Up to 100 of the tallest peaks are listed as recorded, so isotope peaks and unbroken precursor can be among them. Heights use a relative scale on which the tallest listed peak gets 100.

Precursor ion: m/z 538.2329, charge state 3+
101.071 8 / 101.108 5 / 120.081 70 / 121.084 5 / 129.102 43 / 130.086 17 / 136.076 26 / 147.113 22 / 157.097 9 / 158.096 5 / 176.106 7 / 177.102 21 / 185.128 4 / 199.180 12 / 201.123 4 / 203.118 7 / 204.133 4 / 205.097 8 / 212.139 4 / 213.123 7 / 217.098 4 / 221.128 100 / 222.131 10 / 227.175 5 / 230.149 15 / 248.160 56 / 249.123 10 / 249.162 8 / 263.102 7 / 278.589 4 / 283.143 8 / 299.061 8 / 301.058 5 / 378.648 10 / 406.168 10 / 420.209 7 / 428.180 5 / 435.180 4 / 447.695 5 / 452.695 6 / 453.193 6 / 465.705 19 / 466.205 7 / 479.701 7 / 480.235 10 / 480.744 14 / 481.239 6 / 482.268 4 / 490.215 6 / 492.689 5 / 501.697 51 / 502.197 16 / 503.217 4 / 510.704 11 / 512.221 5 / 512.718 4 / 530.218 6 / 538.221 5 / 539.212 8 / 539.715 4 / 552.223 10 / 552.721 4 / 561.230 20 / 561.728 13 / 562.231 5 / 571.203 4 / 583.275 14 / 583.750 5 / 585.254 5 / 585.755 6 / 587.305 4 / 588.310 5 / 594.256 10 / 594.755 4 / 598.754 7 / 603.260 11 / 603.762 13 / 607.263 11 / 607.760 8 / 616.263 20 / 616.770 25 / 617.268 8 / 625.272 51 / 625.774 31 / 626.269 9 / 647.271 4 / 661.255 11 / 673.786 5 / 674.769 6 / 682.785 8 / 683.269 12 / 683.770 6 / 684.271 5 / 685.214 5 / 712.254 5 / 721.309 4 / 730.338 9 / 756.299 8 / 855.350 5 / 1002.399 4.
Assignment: TFDPEGVVFYGDTK, carrying a calcium ion in place of two protons (+37.947 Da) at an undetermined site
Reliability: 90%
From protein: Sex hormone-binding globulin (shbg, A0A1S3N6W1) | Protein positions: 76-89 | Observed mass: 1611.677 Da
Annotation:
221.128  a2
120.081  immonium F
248.160  y2
625.272  y11^2
129.102  y1-H2O
625.774  y11^2 M+1
136.076  immonium Y
616.770  y11-H2O^2 M+1
147.113  y1
616.263  y11-H2O^2
130.086  y1-NH3
230.149  y2-H2O
583.275  y5
222.131  a2 M+1
249.123  b2
730.338  y6
157.097  internal GV
617.268  y11-H2O^2 M+2
682.785  y12^2
249.162  y2 M+1
420.209  y4
263.102  internal FD
121.084  immonium F M+1
673.786  y12-H2O^2
101.108  immonium K
685.214  b6

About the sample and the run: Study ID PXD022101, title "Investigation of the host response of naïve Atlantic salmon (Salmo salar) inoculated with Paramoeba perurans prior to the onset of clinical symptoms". Sample species: Salmo salar. Experimental condition: material: blood serum. Peptides were produced with trypsin as the protease. Measured on Q Exactive (HCD).